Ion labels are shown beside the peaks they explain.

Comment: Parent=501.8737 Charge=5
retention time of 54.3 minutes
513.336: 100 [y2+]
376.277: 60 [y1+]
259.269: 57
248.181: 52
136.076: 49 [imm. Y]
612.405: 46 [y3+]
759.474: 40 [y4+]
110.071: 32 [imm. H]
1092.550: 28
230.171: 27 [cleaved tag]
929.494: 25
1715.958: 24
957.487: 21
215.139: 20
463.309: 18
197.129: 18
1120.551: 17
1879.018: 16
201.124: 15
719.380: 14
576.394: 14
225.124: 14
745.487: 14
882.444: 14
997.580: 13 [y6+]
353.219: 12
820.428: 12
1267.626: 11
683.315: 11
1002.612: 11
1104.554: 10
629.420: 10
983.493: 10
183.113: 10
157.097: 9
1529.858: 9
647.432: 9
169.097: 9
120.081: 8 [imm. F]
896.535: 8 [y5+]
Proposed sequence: (+229.16)-ELGVEVYSVSTDTHFVHK(+229.16)
Conf.: 90%
Modifications: a TMT 6/10/11-plex tag on the N-terminus and a TMT 6/10/11-plex tag on K18 | Chemical formula: C108[13C]8H179N25[15N]2O34 | Calculated mass: 2504.3317 Da | Bond coverage: 6 of 17 | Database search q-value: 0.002 | Protein match: Alkyl hydroperoxide reductase C (ahpC, P80239) | Measured neutral mass: 2504.332 Da

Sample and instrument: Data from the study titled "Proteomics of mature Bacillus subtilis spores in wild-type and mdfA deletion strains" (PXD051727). The biological source of the sample is Bacillus subtilis PY79. Sample details: strain: PY79; material: mature spores; extract: high pH reversed-phase peptide fraction; fraction: 4. For digestion, trypsin was used. What were the spectra measured on? Orbitrap Fusion.